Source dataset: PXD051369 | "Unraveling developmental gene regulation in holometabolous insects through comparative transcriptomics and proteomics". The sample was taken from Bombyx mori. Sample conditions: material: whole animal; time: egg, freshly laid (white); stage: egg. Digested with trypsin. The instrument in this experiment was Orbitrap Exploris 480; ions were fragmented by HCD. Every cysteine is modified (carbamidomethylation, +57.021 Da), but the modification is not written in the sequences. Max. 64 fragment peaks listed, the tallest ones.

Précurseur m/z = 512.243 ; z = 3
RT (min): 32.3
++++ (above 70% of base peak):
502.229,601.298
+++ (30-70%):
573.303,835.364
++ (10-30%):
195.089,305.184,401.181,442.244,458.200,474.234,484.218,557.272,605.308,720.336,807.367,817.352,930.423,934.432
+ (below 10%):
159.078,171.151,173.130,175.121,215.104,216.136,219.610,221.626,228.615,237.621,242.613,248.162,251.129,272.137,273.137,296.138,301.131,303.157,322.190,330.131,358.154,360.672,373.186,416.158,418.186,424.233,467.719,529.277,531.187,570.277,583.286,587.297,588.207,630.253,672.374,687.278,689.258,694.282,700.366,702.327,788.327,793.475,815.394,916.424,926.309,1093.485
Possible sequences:
1. RDETVVDDYHGTK	probable
Modifications: none; Backbone bonds with an ion: 10 of 12; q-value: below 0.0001; Order taken from the database: R1-D2, T12-K13
Matched peaks:
  159.078 int(GT)
  195.089 int(HG)
  215.104 int(VD)
  221.626 y4^2+
  242.613 b4-H2O^2+
  248.162 y2
  272.137 b2
  273.137 int(YH-CO)
  296.138 int(HGT)
  301.131 int(YH)
  303.157 y5^2+
  305.184 y3
  330.131 int(VDD)
  358.154 int(YHG)
  360.672 y6^2+
  373.186 a3
  401.181 b3
  416.158 int(DYH)
  418.186 y7^2+
  424.233 y4-H2O
  442.244 y4
  467.719 y8^2+
  474.234 a4
  484.218 b4-H2O
  502.229 b4
  531.187 int(DDYH)
  573.303 a5
  583.286 b5-H2O
  587.297 y5-H2O
  601.298 b5
  605.308 y5
  672.374 a6
  700.366 b6
  702.327 y6-H2O
  720.336 y6
  815.394 b7
  817.352 y7-H2O
  835.364 y7
  916.424 y8-H2O
  930.423 b8
  934.432 y8
  1093.485 b9